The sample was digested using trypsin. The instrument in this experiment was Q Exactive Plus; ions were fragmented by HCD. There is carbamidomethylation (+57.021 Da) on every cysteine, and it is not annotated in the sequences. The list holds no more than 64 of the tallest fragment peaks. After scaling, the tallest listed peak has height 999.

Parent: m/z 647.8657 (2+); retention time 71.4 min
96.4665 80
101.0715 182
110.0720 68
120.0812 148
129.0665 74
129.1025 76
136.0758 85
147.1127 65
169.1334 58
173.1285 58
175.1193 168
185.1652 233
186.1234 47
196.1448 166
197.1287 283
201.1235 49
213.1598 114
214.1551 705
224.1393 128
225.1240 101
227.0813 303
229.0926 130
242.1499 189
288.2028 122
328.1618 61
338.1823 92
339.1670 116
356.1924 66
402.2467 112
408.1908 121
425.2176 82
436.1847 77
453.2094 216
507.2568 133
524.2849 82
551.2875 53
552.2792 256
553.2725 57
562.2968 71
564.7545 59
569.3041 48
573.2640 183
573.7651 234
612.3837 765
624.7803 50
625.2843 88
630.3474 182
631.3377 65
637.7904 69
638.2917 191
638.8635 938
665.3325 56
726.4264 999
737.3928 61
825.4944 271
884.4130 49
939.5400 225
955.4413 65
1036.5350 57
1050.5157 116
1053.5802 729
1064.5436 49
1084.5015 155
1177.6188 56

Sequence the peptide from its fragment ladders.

The precursor sits at m/z 647.8657 with charge 2+, so the neutral mass is 1293.717 Da.

Starting from water plus a proton (19.018), the y series reads from the C-terminus:
y1 175.1193: +156.1015 = R
y2 288.2028: +113.0835 = L/I
y3 402.2467: +114.0439 = N
y5 612.3837: +210.1370 = maybe L/I + P; order not shown
y6 726.4264: +114.0427 = N
y7 825.4944: +99.0680 = V
y8 939.5400: +114.0456 = N
y9 1053.5802: +114.0402 = N
Step from the last y ion to MH+: 241.14 = maybe L/I + Q; order not shown

b ladder as read from the N-terminus, with a proton (1.007) as the base:
b2 242.1499: +241.1426 = maybe L/I + Q; order not shown
b3 356.1924: +114.0425 = N
b5 569.3041: +213.1117 = maybe G + R, or N + V; order not shown

That gives {241.1426}NNVN{210.1370}NLR; these steps do not settle the rest. L stands for leucine or isoleucine, which have the same mass.

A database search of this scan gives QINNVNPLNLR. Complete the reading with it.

The gap of 241.1426 is QI, calculated 241.143.
The gap of 210.1370 is PL, calculated 210.137.
Total: 1293.715 Da calculated, 1293.717 Da from the precursor.

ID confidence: very high
Labelled peaks:
m/z 726.43: y_6
m/z 638.86: parent-H2O++
m/z 612.38: y_5
m/z 1053.58: y_9
m/z 214.16: a_2
m/z 825.49: y_7
m/z 552.28: b_5-NH3
m/z 939.54: y_8
m/z 453.21: b_4-NH3
m/z 242.15: b_2
m/z 101.07: a_1
m/z 175.12: y_1
m/z 229.09: internal NN
m/z 224.14: b_2-H2O
m/z 288.20: y_2
m/z 339.17: b_3-NH3
m/z 402.25: y_3
m/z 225.12: b_2-NH3
m/z 338.18: b_3-H2O
m/z 425.22: internal NVNP
m/z 356.19: b_3
m/z 328.16: internal NNV
m/z 665.33: b_6-H2O
m/z 569.30: b_5